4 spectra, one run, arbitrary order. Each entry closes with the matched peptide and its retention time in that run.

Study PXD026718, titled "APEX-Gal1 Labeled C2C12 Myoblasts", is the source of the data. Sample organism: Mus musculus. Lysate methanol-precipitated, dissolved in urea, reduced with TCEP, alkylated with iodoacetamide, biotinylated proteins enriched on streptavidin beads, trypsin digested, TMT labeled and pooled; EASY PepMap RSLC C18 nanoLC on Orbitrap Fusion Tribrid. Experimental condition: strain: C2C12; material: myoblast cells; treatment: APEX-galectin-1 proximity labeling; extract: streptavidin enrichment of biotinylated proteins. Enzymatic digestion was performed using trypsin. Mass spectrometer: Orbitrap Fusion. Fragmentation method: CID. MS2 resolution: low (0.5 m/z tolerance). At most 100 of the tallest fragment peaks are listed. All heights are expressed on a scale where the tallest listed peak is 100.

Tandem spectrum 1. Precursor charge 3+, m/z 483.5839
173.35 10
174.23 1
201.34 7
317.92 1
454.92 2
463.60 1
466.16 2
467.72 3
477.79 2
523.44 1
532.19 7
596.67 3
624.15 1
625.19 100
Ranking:
- SLGEESWHFK(+229.16): near certain
Assignments: a2 = 173.35, b2 = 201.34, y5^2 = 467.72, y6^2 = 532.19, y7^2 = 596.67, y8^2 = 625.19
Recorded at 89.6 min

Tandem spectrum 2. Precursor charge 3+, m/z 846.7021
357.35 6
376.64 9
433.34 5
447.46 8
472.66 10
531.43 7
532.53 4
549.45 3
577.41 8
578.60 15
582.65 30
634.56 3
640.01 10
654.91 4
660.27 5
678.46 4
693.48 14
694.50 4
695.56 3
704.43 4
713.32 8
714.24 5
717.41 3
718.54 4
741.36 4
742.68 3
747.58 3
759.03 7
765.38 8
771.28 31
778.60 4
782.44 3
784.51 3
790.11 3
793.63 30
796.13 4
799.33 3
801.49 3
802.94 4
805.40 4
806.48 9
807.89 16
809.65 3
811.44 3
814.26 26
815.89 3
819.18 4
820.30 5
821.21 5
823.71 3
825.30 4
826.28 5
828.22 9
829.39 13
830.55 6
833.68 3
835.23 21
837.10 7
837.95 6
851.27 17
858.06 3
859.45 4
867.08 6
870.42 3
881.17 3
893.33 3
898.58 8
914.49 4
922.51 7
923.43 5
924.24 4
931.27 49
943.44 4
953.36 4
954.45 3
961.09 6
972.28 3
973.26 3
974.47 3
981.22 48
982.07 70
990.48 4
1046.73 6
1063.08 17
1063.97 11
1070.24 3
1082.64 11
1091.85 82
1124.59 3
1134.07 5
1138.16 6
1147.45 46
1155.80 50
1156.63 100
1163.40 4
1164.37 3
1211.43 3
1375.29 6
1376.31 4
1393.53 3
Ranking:
- VQEGYTC(+57.02)DC(+57.02)FDGYHLDMAK(+229.16): near certain
Assignments: b3 = 357.35, y1 = 376.64, y2 = 447.46, y6^2 = 472.66, b5 = 577.41, y3 = 578.60, y8^2 = 582.65, y9^2 = 640.01, b6 = 678.46, y4 = 693.48, y4+i = 694.50, y10^2 = 713.32, y17^3 = 771.28, y11^2 = 793.63, y5 = 806.48, y12^2 = 851.27, y13^2 = 931.27, b16^2 = 981.22, y15^2 = 1063.08, y16^2 = 1091.85, y17^2 = 1155.80
Recorded at 112.6 min

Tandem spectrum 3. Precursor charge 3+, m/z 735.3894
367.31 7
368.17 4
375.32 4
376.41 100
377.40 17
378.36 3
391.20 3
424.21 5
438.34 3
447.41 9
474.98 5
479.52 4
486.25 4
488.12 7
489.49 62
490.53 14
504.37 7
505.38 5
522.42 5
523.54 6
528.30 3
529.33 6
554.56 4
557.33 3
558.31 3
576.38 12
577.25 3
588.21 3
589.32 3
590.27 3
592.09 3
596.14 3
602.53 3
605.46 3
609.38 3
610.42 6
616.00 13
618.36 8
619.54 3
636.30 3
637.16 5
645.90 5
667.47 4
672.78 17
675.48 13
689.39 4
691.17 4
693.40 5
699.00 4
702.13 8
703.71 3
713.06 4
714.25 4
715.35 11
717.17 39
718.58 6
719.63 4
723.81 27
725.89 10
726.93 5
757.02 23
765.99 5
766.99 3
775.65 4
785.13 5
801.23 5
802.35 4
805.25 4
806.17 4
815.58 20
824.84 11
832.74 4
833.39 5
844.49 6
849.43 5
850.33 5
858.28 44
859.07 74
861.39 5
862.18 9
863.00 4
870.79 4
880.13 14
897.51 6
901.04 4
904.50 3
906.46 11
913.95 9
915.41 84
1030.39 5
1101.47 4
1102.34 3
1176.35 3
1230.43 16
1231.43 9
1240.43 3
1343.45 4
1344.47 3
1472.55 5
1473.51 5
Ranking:
- EPVTLDFLDAELENEIK(+229.16): near certain
Assignments: y1 = 376.41, y1+i = 377.40, y2 = 489.49, y2+i = 490.53, b11^2 = 616.00, y3 = 618.36, y3+i = 619.54, b12^2 = 672.78, y4-NH3 = 715.35, b15^2 = 858.28, y5 = 861.39, b8 or b16^2 = 915.41, b9 = 1030.39, b10 = 1101.47, b10+i = 1102.34, b11 = 1230.43, b11+i = 1231.43
Recorded at 172.1 min

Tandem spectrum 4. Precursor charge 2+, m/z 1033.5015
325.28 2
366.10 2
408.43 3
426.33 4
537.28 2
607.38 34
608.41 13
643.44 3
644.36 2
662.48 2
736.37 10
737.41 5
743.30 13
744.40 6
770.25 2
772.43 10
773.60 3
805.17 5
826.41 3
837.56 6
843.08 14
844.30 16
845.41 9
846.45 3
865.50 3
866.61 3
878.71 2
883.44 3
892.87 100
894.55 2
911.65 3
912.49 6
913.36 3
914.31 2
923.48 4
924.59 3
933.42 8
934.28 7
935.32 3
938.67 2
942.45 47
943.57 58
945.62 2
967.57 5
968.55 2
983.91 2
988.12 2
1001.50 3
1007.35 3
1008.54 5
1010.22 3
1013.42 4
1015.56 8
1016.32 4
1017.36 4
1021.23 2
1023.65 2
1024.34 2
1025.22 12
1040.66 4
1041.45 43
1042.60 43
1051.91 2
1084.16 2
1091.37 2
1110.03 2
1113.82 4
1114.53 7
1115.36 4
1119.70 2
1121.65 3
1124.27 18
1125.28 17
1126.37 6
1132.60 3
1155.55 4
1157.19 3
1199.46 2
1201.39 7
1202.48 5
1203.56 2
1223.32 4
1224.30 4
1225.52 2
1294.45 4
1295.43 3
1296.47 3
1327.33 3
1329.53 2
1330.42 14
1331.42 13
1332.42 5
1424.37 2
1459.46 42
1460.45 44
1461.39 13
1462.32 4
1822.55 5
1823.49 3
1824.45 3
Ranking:
- (+229.16)-GENLEAVVC(+57.02)EEPQVTY: near certain
Assignments: y5 = 607.38, y5+i = 608.41, y6 = 736.37, y6+i = 737.41, b5 = 772.43, b5+i = 773.60, b6 = 843.08, b7 = 942.45, y8-H2O = 1007.35, a8 = 1013.42, y8 = 1025.22, b8 = 1041.45, y9 = 1124.27, y9+i = 1125.28, b9 = 1201.39, b9+i = 1202.48, y10 = 1223.32, y10+i = 1224.30, y11 = 1294.45, y11+i = 1295.43, b10 = 1330.42, b10+i = 1331.42, b11 = 1459.46, b11+i = 1460.45
Recorded at 143.6 min